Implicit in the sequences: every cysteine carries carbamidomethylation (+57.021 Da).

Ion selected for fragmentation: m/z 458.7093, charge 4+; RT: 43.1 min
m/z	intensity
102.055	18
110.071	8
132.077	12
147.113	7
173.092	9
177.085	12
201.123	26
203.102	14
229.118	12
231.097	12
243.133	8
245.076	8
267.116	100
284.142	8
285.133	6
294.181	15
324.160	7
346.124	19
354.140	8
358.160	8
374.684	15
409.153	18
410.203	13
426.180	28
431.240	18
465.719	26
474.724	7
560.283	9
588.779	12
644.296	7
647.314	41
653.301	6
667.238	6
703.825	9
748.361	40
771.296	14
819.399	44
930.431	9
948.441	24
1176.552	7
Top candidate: no reliable match

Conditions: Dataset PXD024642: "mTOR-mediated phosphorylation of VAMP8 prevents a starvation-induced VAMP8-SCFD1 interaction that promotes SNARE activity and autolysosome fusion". The sample derives from Homo sapiens. Digestion was done with trypsin. Spectra were acquired by HCD fragmentation; the instrument was LTQ Orbitrap.